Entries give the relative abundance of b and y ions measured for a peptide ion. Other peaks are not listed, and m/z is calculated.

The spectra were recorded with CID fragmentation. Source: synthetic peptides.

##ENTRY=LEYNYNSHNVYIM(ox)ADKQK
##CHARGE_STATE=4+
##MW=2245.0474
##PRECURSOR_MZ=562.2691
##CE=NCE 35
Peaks
(173.436;1) <y4+++>
(197.115;1) <y5+++>
(202.137;1) <y3++>
(243.134;6) <b2>
(246.127;1) <y6+++>
(275.171;1) <y2>
(295.169;1) <y5++>
(338.176;1) <y8+++>
(368.687;1) <y6++>
(371.199;1) <y9+++>
(403.266;1) <y3>
(406.197;1) <b3>
(409.213;1) <y10+++>
(425.229;1) <y7++>
(454.899;1) <y11+++>
(483.910;1) <y12+++>
(506.760;1) <y8++>
(511.222;1) <b8++>
(518.293;1) <y4>
(520.240;1) <b4>
(521.924;1) <y13+++>
(556.294;1) <y9++>
(568.244;1) <b9++>
(576.279;2) <y14+++>
(589.330;1) <y5>
(613.316;1) <y10++>
(614.293;7) <y15+++>
(617.778;1) <b10++>
(668.648;100) <y16+++>
(681.845;1) <y11++>
(683.304;1) <b5>
(699.310;1) <b11++>
(700.655;1) <b17+++>
(725.361;1) <y12++>
(736.366;3) <y6>
(755.852;1) <b12++>
(782.383;2) <y13++>
(797.346;1) <b6>
(829.369;1) <b13++>
(849.450;1) <y7>
(863.914;4) <y14++>
(864.888;1) <b14++>
(884.378;1) <b7>
(920.936;1) <y15++>
(922.401;1) <b15++>
(986.449;1) <b16++>
(1012.513;1) <y8>
(1111.582;1) <y9>
(1135.480;1) <b9>
(1234.549;1) <b10>
(1397.612;1) <b11>
(1510.696;1) <b12>
(1657.732;1) <b13>

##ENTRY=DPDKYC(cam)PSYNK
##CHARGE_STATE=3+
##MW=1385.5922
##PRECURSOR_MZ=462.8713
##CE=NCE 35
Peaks
(147.113;1) <y1>
(213.087;8) <b2>
(256.129;1) <y4++>
(261.156;3) <y2>
(304.656;63) <y5++>
(310.140;5) <b5++>
(328.114;5) <b3>
(384.671;13) <y6++>
(390.155;72) <b6++>
(424.219;67) <y3>
(438.681;6) <b7++>
(456.209;7) <b4>
(482.197;24) <b8++>
(511.251;11) <y4>
(563.729;6) <b9++>
(587.763;85) <y9++>
(608.304;100) <y5>
(619.272;7) <b5>
(620.751;4) <b10++>
(636.290;12) <y10++>
(768.334;2) <y6>
(779.303;18) <b6>
(931.398;1) <y7>
(963.388;1) <b8>
(1126.451;1) <b9>

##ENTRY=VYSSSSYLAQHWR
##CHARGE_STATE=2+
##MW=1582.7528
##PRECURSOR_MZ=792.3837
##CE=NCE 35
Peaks
(263.139;3) <b2>
(350.171;4) <b3>
(361.198;29) <y2>
(405.722;1) <y6++>
(437.203;1) <b4>
(487.254;2) <y7++>
(498.257;52) <y3>
(524.235;1) <b5>
(530.770;3) <y8++>
(574.286;10) <y9++>
(611.267;2) <b6>
(612.288;1) <b11++>
(617.802;19) <y10++>
(626.316;58) <y4>
(661.318;100) <y11++>
(697.353;79) <y5>
(705.328;1) <b12++>
(742.849;28) <y12++>
(774.330;49) <b7>
(810.437;60) <y6>
(887.415;8) <b8>
(958.452;6) <b9>
(973.500;39) <y7>
(1060.532;46) <y8>
(1086.510;8) <b10>
(1147.564;24) <y9>
(1223.569;26) <b11>
(1234.596;14) <y10>
(1321.628;32) <y11>
(1409.648;15) <b12>
(1484.692;1) <y12>

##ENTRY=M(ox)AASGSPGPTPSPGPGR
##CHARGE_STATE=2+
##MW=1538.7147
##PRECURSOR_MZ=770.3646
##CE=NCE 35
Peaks
(219.080;1) <b2>
(232.140;1) <y2>
(290.117;3) <b3>
(329.193;2) <y3>
(377.149;2) <b4>
(386.215;2) <y4>
(433.230;1) <y9++>
(434.170;2) <b5>
(483.267;34) <y5>
(510.267;9) <y11++>
(521.202;13) <b6>
(553.783;3) <y12++>
(570.299;3) <y6>
(582.294;1) <y13++>
(618.255;2) <b7>
(625.810;1) <y14++>
(661.328;9) <y15++>
(667.352;36) <y7>
(675.277;3) <b8>
(696.847;1) <y16++>
(865.453;13) <y9>
(873.377;17) <b10>
(922.474;5) <y10>
(970.430;1) <b11>
(1019.527;100) <y11>
(1057.462;20) <b12>
(1106.559;11) <y12>
(1154.515;1) <b13>
(1163.580;10) <y13>
(1211.536;1) <b14>
(1250.612;17) <y14>
(1308.589;1) <b15>
(1321.650;2) <y15>
(1365.610;2) <b16>
(1392.687;1) <y16>

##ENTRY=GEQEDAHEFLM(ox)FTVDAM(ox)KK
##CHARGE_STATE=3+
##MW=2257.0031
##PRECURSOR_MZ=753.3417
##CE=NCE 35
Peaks
(247.144;3) <y4++>
(275.208;4) <y2>
(315.130;7) <b3>
(354.191;11) <y6++>
(384.151;5) <b7++>
(404.715;10) <y7++>
(422.243;12) <y3>
(444.173;13) <b4>
(478.250;21) <y8++>
(493.280;46) <y4>
(522.207;5) <b9++>
(551.767;19) <y9++>
(559.199;11) <b5>
(578.749;26) <b10++>
(608.307;55) <y5>
(608.309;55) <y10++>
(630.237;9) <b6>
(652.267;57) <b11++>
(681.843;22) <y11++>
(707.376;100) <y6>
(767.295;36) <b7>
(776.325;34) <b13++>
(808.423;50) <y7>
(814.894;27) <y13++>
(850.413;37) <y14++>
(883.372;28) <b15++>
(896.338;13) <b8>
(907.926;50) <y15++>
(918.891;13) <b16++>
(955.492;71) <y8>
(972.448;95) <y16++>
(1036.477;53) <y17++>
(1043.406;23) <b9>
(1056.456;21) <b18++>
(1102.527;13) <y9>
(1156.491;32) <b10>
(1215.611;4) <y10>
(1303.526;21) <b11>
(1362.680;1) <y11>
(1450.594;4) <b12>
(1491.722;1) <y12>
(1551.642;3) <b13>
(1650.710;1) <b14>
(1765.737;1) <b15>

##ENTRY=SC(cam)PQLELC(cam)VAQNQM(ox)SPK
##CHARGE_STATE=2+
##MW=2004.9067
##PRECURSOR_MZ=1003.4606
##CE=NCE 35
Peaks
(331.198;2) <y3>
(345.123;1) <b3>
(460.219;1) <y8++>
(473.181;1) <b4>
(478.233;3) <y4>
(586.265;3) <b5>
(606.292;4) <y5>
(646.310;1) <y11++>
(715.308;5) <b6>
(720.334;14) <y6>
(767.374;1) <y13++>
(828.392;8) <b7>
(831.403;4) <y14++>
(848.393;24) <y7>
(879.929;100) <y15++>
(919.430;32) <y8>
(959.945;1) <y16++>
(988.423;5) <b8>
(1018.499;9) <y9>
(1087.491;12) <b9>
(1158.528;9) <b10>
(1178.529;27) <y10>
(1286.587;7) <b11>
(1291.613;20) <y11>
(1400.630;3) <b12>
(1420.656;15) <y12>
(1528.688;2) <b13>
(1533.740;5) <y13>
(1661.799;1) <y14>
(1675.724;3) <b14>
(1758.851;2) <y15>
(1762.756;3) <b15>
(1859.808;1) <b16>

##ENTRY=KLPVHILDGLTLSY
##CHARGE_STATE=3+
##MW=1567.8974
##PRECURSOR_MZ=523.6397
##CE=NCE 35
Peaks
(170.123;1) <b3++>
(182.081;9) <y1>
(242.186;1) <b2>
(269.113;12) <y2>
(288.187;1) <b5++>
(339.239;1) <b3>
(344.729;1) <b6++>
(382.197;2) <y3>
(401.271;1) <b7++>
(438.307;1) <b4>
(458.784;1) <b8++>
(483.245;1) <y4>
(487.295;1) <b9++>
(543.837;3) <b10++>
(566.306;1) <y10++>
(575.366;1) <b5>
(594.361;6) <b11++>
(596.329;1) <y5>
(650.903;33) <b12++>
(664.366;1) <y12++>
(688.450;1) <b6>
(694.419;100) <b13++>
(720.909;1) <y13++>
(768.377;1) <y7>
(801.535;1) <b7>
(881.461;1) <y8>
(916.561;1) <b8>
(973.583;1) <b9>
(994.546;1) <y9>
(1086.667;1) <b10>
(1187.715;1) <b11>
(1300.799;1) <b12>

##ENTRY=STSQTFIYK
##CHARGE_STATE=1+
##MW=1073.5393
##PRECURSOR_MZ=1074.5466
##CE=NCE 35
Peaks
(310.176;10) <y2>
(404.178;12) <b4>
(423.260;54) <y3>
(505.225;19) <b5>
(570.329;100) <y4>
(652.294;54) <b6>
(671.376;82) <y5>
(765.378;71) <b7>
(799.435;26) <y6>
(886.467;69) <y7>
(928.441;35) <b8>
(987.515;5) <y8>

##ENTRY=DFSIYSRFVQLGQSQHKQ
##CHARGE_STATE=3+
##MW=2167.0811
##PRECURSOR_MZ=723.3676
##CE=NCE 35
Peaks
(263.103;6) <b2>
(275.171;5) <y2>
(314.164;3) <y5++>
(350.135;8) <b3>
(378.193;1) <y6++>
(406.704;5) <y7++>
(412.230;5) <y3>
(435.211;2) <b7++>
(463.219;8) <b4>
(463.246;8) <y8++>
(508.745;2) <b8++>
(527.275;2) <y9++>
(540.289;2) <y4>
(558.280;3) <b9++>
(576.810;2) <y10++>
(622.309;7) <b10++>
(626.282;2) <b5>
(627.321;11) <y5>
(650.344;3) <y11++>
(678.851;5) <b11++>
(707.362;4) <b12++>
(755.379;5) <y6>
(771.910;29) <y13++>
(812.401;35) <y7>
(853.442;100) <y14++>
(869.415;6) <b7>
(878.936;1) <b15++>
(909.984;35) <y15++>
(925.485;20) <y8>
(947.466;16) <b16++>
(953.500;98) <y16++>
(1011.513;53) <b17++>
(1016.484;8) <b8>
(1027.034;1) <y17++>
(1053.544;6) <y9>
(1115.552;12) <b9>
(1152.612;1) <y10>
(1243.611;9) <b10>
(1299.680;1) <y11>
(1356.695;3) <b11>
(1413.716;1) <b12>
(1541.775;1) <b13>
(1542.814;1) <y13>
(1628.807;1) <b14>
(1705.877;1) <y14>
(1756.865;1) <b15>

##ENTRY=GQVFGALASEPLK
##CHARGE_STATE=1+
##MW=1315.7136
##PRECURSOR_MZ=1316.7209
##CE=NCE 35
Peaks
(432.224;7) <b4>
(486.292;37) <y4>
(489.246;4) <b5>
(560.283;15) <b6>
(573.324;93) <y5>
(644.361;99) <y6>
(673.367;27) <b7>
(744.404;59) <b8>
(757.445;82) <y7>
(828.483;33) <y8>
(831.436;29) <b9>
(885.504;84) <y9>
(960.479;92) <b10>
(1032.572;100) <y10>
(1057.531;6) <b11>
(1131.641;54) <y11>
(1170.615;18) <b12>
(1259.699;5) <y12>

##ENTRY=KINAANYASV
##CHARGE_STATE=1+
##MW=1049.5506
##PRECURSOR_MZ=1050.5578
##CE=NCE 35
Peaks
(356.229;1) <b3>
(427.266;5) <b4>
(439.219;1) <y4>
(498.303;16) <b5>
(553.262;2) <y5>
(612.346;13) <b6>
(624.299;1) <y6>
(695.336;2) <y7>
(775.410;51) <b7>
(809.379;6) <y8>
(846.447;100) <b8>
(922.463;5) <y9>
(933.479;70) <b9>

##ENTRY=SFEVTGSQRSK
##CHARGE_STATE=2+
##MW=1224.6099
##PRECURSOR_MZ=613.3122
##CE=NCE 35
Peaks
(234.145;3) <y2>
(235.108;26) <b2>
(303.172;1) <y5++>
(331.683;2) <y6++>
(364.150;37) <b3>
(382.206;5) <y7++>
(390.246;7) <y3>
(431.741;22) <y8++>
(463.219;9) <b4>
(496.262;43) <y9++>
(496.743;43) <b9++>
(518.305;8) <y4>
(540.259;1) <b10++>
(564.266;9) <b5>
(569.796;9) <y10++>
(605.337;15) <y5>
(621.288;1) <b6>
(662.358;60) <y6>
(708.320;2) <b7>
(763.406;100) <y7>
(836.378;1) <b8>
(862.474;36) <y8>
(991.517;19) <y9>
(992.480;15) <b9>
(1079.512;5) <b10>
(1138.585;1) <y10>